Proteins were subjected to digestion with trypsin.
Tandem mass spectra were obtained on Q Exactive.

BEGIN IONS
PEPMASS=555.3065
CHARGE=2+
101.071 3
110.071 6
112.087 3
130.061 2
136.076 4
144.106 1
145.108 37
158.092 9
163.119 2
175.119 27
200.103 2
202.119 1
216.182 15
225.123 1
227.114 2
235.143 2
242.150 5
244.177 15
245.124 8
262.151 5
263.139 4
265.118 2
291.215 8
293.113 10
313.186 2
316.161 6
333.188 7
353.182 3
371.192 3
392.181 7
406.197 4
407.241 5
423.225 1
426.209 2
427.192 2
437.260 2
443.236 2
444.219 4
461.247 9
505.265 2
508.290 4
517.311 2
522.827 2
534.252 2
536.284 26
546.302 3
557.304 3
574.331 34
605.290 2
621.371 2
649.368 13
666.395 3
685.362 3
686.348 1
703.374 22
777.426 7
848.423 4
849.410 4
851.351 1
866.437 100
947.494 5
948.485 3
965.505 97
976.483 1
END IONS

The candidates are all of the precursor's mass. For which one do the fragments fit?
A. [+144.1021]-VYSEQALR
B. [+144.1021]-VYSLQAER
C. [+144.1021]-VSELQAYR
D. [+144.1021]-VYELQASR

D, i.e. [+144.1021]-VYELQASR. The b and y ion matches total 5 for A, 5 for B, 3 for C and 12 for D.

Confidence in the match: 0.99
Matched peaks:
ion	m/z
y1	175.119
y2	262.151
y3	333.188
y4	461.247
y5	574.331
y6	703.374
y7	866.437
b1	244.177
b2	407.241
b3	536.284
b4	649.368
b5	777.426
y1-NH3	158.092
y2-NH3	245.124
y3-NH3	316.161
y4-H2O	443.236
y4-NH3	444.219
y5-NH3	557.304
y6-H2O	685.362
y6-NH3	686.348
y7-H2O	848.423
y7-NH3	849.410
a1	216.182
a3	508.290
a4	621.371
precursor-H2O 2+	546.302
internal-QA	200.103
internal-LQ	242.150
internal-YE-CO	265.118
internal-YE	293.113
internal-LQA	313.186
internal-ELQ-H2O	353.182
internal-ELQ	371.192
internal-YEL	406.197
internal-YELQ	534.252
imm Q	101.071
imm R-NH3	112.087
imm Y	136.076
tag ion	145.108